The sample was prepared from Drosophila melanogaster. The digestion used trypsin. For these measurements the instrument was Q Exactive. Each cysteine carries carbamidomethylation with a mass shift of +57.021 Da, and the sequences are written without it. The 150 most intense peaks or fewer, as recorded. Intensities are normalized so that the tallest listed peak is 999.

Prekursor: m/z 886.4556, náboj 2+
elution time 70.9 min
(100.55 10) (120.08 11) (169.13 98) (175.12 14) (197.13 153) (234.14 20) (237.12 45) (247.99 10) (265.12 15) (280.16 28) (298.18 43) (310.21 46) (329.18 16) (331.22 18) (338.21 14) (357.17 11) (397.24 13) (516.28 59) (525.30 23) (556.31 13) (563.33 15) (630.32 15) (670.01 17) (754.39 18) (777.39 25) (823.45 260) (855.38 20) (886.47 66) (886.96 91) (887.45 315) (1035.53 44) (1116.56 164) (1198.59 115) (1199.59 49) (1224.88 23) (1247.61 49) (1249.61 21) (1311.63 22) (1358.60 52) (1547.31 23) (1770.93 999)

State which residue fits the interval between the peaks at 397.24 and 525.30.
A gap of 128.06 fits glutamine (Q), residue mass 128.06.

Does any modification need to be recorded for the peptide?
No reportable modification.

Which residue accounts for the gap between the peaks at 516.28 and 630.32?
It works out to 114.04, which fits asparagine (N) (residue mass 114.04).

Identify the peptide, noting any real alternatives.
PVTVQMPLEFNPQSGK 99%

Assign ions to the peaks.
| m/z | ion |
|---|---|
| 1116.56 | y10 |
| 197.13 | b2 |
| 169.13 | a2 |
| 516.28 | y5 |
| 1247.61 | y11 |
| 298.18 | b3 |
| 280.16 | b3-H2O |
| 777.39 | y7 |
| 525.30 | b5 |
| 329.18 | int TVQ |
| 630.32 | y6 |
| 397.24 | b4 |
| 120.08 | immonium F |

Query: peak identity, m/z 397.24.
m/z 397.24: b4, the first 4 residues (PVTV), charge 1+.